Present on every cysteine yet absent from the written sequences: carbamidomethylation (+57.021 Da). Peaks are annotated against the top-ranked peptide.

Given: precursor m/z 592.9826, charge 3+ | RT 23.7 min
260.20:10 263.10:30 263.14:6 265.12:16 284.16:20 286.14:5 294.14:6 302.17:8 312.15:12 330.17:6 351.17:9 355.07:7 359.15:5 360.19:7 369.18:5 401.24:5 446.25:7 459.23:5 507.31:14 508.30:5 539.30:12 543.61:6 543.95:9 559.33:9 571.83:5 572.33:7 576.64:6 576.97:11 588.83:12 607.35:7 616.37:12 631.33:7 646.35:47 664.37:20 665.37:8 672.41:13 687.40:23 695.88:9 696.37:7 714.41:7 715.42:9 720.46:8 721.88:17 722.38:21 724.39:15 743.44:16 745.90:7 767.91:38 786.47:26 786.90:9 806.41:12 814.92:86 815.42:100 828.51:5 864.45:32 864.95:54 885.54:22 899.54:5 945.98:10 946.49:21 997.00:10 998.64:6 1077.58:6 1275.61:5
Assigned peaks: 260.20 y2, 539.30 y9 2+, 588.83 y10 2+, 646.35 y11 2+, 695.88 y12 2+, 724.39 y13 2+, 767.91 y14 2+, 312.15 b3-H2O, 369.18 b4-H2O, 302.17 a3
Candidates, best first:
- ELSGVDVAYRPCGILK (strong, 90%)
PTMs: only the fixed ones | Molecular formula: C78H129N21O24S | Precursor error: +1.1 ppm | Bond coverage: 7 of 15 | Order taken from the database: E1-L2, A8-I14, L15-K16
Apparently also in the isolation window: STIVVAGIGIEK/2 at m/z 593.86, with 401.24 b4, 616.37 y6, 687.40 y7, 786.47 y8, 885.54 y9

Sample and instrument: Sample from Myxococcus xanthus. Enzyme used for proteolysis: trypsin. Tandem mass spectra were obtained on Orbitrap Exploris 480 by means of HCD fragmentation.